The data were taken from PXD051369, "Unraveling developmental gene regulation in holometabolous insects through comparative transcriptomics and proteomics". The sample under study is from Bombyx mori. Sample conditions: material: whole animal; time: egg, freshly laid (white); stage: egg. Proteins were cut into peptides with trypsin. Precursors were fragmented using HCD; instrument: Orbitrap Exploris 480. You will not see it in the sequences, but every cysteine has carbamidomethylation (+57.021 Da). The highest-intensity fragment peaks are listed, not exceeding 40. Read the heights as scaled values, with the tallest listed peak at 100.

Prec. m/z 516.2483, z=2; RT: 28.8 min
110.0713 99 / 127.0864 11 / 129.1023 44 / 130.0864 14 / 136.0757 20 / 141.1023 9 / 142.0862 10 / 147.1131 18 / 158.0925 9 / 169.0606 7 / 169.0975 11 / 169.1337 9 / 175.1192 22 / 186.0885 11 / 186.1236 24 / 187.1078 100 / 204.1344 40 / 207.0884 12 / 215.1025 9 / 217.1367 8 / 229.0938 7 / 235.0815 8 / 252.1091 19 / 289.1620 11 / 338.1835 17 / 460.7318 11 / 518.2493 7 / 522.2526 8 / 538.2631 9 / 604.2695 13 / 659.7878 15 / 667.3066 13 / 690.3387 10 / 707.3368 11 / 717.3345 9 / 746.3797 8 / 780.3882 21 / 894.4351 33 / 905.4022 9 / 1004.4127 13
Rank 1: HNIEAEYR
Certainty: 0.99
Could also be: none found
Chemical formula: C44H66N14O15; Precursor mass error: -1.1 ppm; Intensity explained: 37%; Cleavages seen: 6 of 7; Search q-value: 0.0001; From protein: Thymidylate kinase (A0A8R1WEE8); Residues the ladder does not order: A5-E6
Fragment matches:
ion	m/z
immonium H	110.0713
y_7	894.4351
y_1	175.1192
y_6	780.3882
immonium Y	136.0757
b_2	252.1091
y_2	338.1835
y_5	667.3066
y_4	538.2631
y_1-NH3	158.0925
b_2-NH3	235.0815